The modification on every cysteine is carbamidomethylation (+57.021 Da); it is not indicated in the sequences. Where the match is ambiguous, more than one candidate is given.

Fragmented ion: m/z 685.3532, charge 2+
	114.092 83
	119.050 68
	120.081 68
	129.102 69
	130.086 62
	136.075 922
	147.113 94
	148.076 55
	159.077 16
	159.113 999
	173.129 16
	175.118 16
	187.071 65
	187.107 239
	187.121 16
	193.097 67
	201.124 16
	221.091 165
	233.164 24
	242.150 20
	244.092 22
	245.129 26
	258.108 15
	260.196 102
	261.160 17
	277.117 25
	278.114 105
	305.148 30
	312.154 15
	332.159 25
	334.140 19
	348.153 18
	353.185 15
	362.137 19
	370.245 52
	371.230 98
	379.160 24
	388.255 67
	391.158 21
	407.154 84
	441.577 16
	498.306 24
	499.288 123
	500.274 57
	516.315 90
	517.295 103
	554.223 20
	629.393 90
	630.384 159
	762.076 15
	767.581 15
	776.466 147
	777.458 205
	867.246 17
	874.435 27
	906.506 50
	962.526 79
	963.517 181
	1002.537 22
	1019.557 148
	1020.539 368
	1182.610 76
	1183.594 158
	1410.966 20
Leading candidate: SVYGGEFIQ[Deamidated]QLK
P(correct): 98%
Alternatives: none found
Mods: deamidation on Q9
Molecular formula: C63H96N14O20
Theoretical neutral mass: 1368.6925 Da
Explained intensity: 80%
Protein's organism: Homo sapiens
Ions assigned:
y1 +K 147.11
y2 +L 260.20
y3 +Q 388.26
y4 +Q[Deamidated] 517.30
y5 +I 630.38
y6 +F 777.46
y7 +E 906.51
y8 +G 963.52
y9 +G 1020.54
y10 +Y 1183.59
b2 +SV 187.11
y1-18 129.10
y1-17 130.09
y3-18 370.25
y3-17 371.23
y4-18 499.29
y4-17 500.27
y9-18 1002.54
b3-18 332.16
a2 159.11
internal GE-28 159.08
internal GE 187.07
internal YG-28 193.10
internal YG 221.09
internal FI-28 233.16
internal QL 242.15
internal GGE 244.09
internal Q[Deamidated]Q 258.11
internal FI 261.16
internal EF 277.12
internal YGG 278.11
internal GEF 334.14
internal GGEF 391.16
internal YGGE 407.15
Imm-F 120.08
Imm-Y 136.08

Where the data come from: Origin (species): Homo sapiens. Digest: trypsin. Acquired with HCD fragmentation.